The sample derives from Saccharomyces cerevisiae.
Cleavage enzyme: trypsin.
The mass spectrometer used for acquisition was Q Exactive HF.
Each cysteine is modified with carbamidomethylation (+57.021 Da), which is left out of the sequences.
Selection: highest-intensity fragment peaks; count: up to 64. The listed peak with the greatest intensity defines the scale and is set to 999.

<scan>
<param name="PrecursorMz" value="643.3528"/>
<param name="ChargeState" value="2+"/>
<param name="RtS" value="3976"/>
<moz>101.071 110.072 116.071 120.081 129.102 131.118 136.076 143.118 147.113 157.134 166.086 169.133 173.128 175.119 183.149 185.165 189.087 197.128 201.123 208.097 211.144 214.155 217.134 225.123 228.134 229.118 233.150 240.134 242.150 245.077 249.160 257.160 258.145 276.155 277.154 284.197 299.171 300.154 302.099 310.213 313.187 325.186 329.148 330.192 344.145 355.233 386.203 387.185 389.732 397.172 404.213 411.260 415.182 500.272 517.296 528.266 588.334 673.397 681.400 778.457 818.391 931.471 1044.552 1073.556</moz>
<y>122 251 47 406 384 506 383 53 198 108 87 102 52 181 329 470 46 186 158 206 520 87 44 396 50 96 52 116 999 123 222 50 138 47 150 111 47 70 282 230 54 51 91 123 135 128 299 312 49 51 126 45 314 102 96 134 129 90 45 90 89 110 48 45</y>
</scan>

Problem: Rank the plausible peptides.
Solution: LQILDDAIQEK (high)

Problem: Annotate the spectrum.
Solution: immonium Q 101.071, y1-18 129.102, y1 147.113, a2 214.155, b2-17 225.123, b2 242.150, y2-18 258.145, y2 276.155, int. DAI 300.154, int. DDA 302.099, int. AIQ 313.187, int. LDD 344.145, b3 355.233, y3-18 386.203, y3-17 387.185, y3 404.213, int. LDDA 415.182, y4-17 500.272, y4 517.296, y5 588.334, y7 818.391, y8 931.471, y9 1044.552